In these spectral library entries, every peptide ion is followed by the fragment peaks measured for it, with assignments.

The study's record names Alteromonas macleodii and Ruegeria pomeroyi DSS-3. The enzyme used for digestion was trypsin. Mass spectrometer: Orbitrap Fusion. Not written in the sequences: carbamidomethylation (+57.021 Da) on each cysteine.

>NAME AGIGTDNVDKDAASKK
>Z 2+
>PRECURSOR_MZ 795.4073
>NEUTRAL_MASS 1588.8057
# m/z;Intensity;Ion
152.057;14;
171.112;15;internal GI
216.134;66;internal SK
242.149;14;b3
275.206;36;y2
299.171;12;b4
362.240;43;y3
382.205;13;b5-H2O
504.311;67;y5
595.804;13;y11^2
598.292;16;
619.338;32;y6
646.329;17;y12^2
665.836;19;y13-H2O^2
666.328;34;y13-NH3^2
674.836;100;y13^2
716.352;15;
722.864;14;y14-NH3^2
728.351;12;b8
731.376;56;y14^2
747.437;48;y7
777.898;19;
786.400;58;p-H2O^2
786.905;72;p-NH3^2
787.392;14;
862.462;78;y8
961.529;35;y9
991.442;15;
1068.496;12;b11-H2O
1075.576;57;y10
1076.563;16;
1086.504;17;b11
1157.543;17;b12
1190.596;31;y11
1191.600;33;y11 M+1
1203.534;16;
1228.586;17;b13
1291.656;14;y12
1330.656;16;y13-H2O
1348.669;50;y13
Probability: 99%

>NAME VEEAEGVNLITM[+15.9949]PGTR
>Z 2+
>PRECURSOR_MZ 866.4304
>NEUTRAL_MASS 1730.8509
# m/z;Intensity;Ion
175.119;39;y1
200.139;21;
201.086;22;
201.123;41;a2
229.118;67;b2
240.134;17;
260.139;25;
272.171;83;
288.135;27;
297.120;25;
300.155;21;
315.128;19;
358.161;29;b3
430.241;67;y4
545.272;45;
577.277;19;y5
601.329;31;
614.323;29;y6-CH4SO
678.323;45;y6
727.410;24;y7-CH4SO
770.391;22;
791.409;34;y7
857.419;21;p-H2O^2
904.487;17;y8
954.538;47;y9-CH4SO
960.426;21;
975.524;21;
1018.533;55;y9
1019.499;34;
1020.479;21;
1098.511;19;
1110.624;35;y11-CH4SO
1174.624;36;y11
1187.606;100;
1203.531;27;
1239.667;22;y12-CH4SO
1290.624;20;
1303.675;19;y12
1316.652;29;
1317.584;47;
Probability: 99%

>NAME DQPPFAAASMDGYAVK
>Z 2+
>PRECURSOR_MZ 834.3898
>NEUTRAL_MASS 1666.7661
# m/z;Intensity;Ion
189.087;4;
195.113;3;internal PP
201.087;3;
217.081;7;
217.133;11;internal PF-CO
226.082;5;b2-H2O
227.066;9;b2-NH3
244.093;36;b2
245.128;9;internal PF
246.181;12;y2
292.129;4;internal GYA
314.186;4;
316.165;9;internal PFA
317.218;9;y3
342.180;12;internal PPF
385.224;3;
387.202;5;internal PFAA
413.218;14;internal PPFA
484.255;9;internal PPFAA
537.303;16;y5
555.298;7;
642.329;3;
652.332;5;y6
664.319;11;y13^2
712.846;100;y14^2
783.369;4;y7
870.398;13;y8
888.392;11;
941.438;14;y9
945.413;11;
1012.475;17;y10
1065.513;3;
1066.549;3;
1083.512;17;y11
1108.475;6;
1179.510;10;
1230.584;10;y12
1278.585;5;
1327.635;21;y13
1424.689;13;y14
Probability: 99%

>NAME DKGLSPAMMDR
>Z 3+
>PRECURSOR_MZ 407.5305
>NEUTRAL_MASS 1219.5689
# m/z;Intensity;Ion
157.133;26;
158.092;16;y1-NH3
172.115;13;
175.119;100;y1
185.165;46;
213.160;15;
217.137;26;
223.155;23;
246.156;16;
248.653;30;
251.150;37;
270.192;14;
294.181;17;
332.207;14;
350.219;15;
359.240;44;
370.172;15;
421.186;39;y3
438.283;14;
466.279;33;
483.256;19;b5-H2O
488.319;14;
496.302;44;
498.247;23;
501.267;26;b5
521.320;15;
539.332;13;
552.227;54;y4
567.286;24;
579.361;13;
582.374;18;
602.362;78;
610.369;31;
623.264;26;y5
628.308;21;
671.444;13;
695.455;17;
699.342;19;
715.446;20;
723.451;15;
Probability: 99%

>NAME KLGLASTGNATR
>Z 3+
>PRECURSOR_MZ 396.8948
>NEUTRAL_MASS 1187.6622
# m/z;Intensity;Ion
158.092;31;y1-NH3
171.113;28;internal LG
175.119;100;y1
185.092;13;
187.108;12;
197.165;14;
199.108;26;
227.102;20;
251.102;27;
259.139;12;y2-NH3
270.146;12;
276.167;39;y2
278.113;12;
284.194;13;internal LGL
288.672;14;
302.670;15;
335.665;13;
347.203;60;y3
359.203;94;
384.297;14;a4
393.189;14;
412.291;40;b4
432.256;21;
444.219;19;y4-NH3
455.332;18;a5
461.246;60;y4
467.270;15;
483.329;29;b5
501.240;32;y5-NH3
506.285;16;
518.268;100;y5
521.286;39;
533.305;25;
552.353;17;b6-H2O
585.300;20;
619.315;26;y6
652.325;19;
653.302;19;
670.326;30;
766.367;23;
Probability: 99%

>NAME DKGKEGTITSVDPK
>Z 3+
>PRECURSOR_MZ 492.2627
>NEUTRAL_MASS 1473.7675
# m/z;Intensity;Ion
159.113;5;internal SV-CO
161.092;3;internal TS-CO
184.108;3;
186.124;3;internal KG
187.108;5;internal SV
187.143;3;internal TI-CO
189.087;6;internal TS
209.092;6;
209.128;3;
215.103;2;internal VD
215.139;2;internal TI
226.119;10;b2-H2O
226.154;17;y2-H2O
227.139;2;y2-NH3
244.130;3;b2
244.165;100;y2
270.145;3;
302.134;5;internal SVD
349.676;2;b7-H2O^2
359.194;2;y3
392.222;4;
401.227;9;
403.182;5;internal TSVD
429.246;3;b4
451.751;2;
455.225;2;
500.259;3;b10-H2O^2
509.266;2;b10^2
545.294;7;y5
558.331;3;
616.313;3;b12^2
646.340;12;y6
698.346;4;b7-H2O
716.356;4;b7
811.431;2;b8-H2O
829.441;5;b8
930.486;2;b9
988.494;5;
999.509;2;b10-H2O
1017.520;2;b10
Probability: 99%